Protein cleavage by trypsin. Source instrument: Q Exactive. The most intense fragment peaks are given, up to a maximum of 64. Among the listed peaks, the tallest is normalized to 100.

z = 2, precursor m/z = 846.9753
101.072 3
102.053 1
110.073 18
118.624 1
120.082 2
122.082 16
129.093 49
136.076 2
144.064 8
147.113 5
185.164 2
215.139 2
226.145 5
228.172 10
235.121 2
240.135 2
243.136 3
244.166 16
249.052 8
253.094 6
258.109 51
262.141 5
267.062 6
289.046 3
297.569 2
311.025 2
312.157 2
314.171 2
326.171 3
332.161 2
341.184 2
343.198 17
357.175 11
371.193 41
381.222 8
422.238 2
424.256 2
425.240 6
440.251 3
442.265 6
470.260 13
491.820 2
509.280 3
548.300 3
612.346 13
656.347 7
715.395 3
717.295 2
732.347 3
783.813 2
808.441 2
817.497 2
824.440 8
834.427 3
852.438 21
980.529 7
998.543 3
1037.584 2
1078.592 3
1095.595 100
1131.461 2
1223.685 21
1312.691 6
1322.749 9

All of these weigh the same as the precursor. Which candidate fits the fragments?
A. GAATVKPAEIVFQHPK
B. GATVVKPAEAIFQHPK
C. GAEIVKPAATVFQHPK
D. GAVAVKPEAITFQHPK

Candidate C: GAEIVKPAATVFQHPK. The b and y ions that match come to 6 for A, 6 for B, 15 for C and 6 for D.

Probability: 99%
Fragment matches: {"a2": 101.072, "E immonium": 102.053, "H immonium": 110.073, "F immonium": 120.082, "y1": 147.113, "EI-CO internal": 215.139, "VK internal": 228.172, "PAA internal": 240.135, "EI internal": 243.136, "y2": 244.166, "b3": 258.109, "AEI internal": 314.171, "a4": 343.198, "b4": 371.193, "y3": 381.222, "PAATV internal": 440.251, "a5": 442.265, "b5": 470.260, "y4": 509.280, "y10²⁺": 548.300, "y11²⁺": 612.346, "y5": 656.347, "y9-H2O": 980.529, "y9": 998.543, "b11": 1037.584, "y10": 1095.595, "y11": 1223.685, "y12": 1322.749}